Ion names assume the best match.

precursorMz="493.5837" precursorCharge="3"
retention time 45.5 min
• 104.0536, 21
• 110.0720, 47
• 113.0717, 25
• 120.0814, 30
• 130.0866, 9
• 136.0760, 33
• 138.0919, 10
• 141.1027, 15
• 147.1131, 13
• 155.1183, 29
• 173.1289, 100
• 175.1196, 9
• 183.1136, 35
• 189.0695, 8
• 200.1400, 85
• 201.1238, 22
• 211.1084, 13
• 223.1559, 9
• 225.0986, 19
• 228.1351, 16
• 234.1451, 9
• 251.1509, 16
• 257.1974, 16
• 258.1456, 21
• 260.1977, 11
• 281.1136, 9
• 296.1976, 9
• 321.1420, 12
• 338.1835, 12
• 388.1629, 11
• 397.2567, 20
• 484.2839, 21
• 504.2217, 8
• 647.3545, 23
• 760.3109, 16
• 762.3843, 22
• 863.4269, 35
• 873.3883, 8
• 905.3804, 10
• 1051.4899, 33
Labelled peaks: 104.0536 imm(M); 110.0720 imm(H); 130.0866 y1-NH3; 136.0760 imm(Y); 147.1131 y1; 173.1289 internal LS-CO; 183.1136 internal LS-H2O; 189.0695 internal GM; 200.1400 a2; 201.1238 internal LS; 211.1084 b2-NH3; 223.1559 internal HL-CO; 225.0986 internal SH; 228.1351 b2; 251.1509 internal HL; 258.1456 internal SLG; 260.1977 y2; 338.1835 internal SHL; 388.1629 internal YSH; 397.2567 y3; 484.2839 y4; 647.3545 y5; 762.3843 y6; 863.4269 y7; 1051.4899 y9
Suggested sequence: NLSLGMTDYSHLK (confidence 0.99)
Elemental formula: C64H103N17O21S; Mass error: +3.9 ppm; Explained intensity: 75%; Bond coverage: 9 of 12; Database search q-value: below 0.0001; From protein: DNA-directed RNA polymerase subunit alpha (rpoA, A0AA87THD9); Protein positions: 324-336; Precursor neutral mass: 1477.729 Da; Order not shown by the fragments: N1-L2, S3-L4, G5-M6

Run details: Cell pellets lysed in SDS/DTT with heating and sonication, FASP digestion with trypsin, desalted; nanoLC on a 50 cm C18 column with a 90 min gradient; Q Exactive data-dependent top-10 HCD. The peptides come from proteins digested with trypsin. The spectra were recorded on Q Exactive.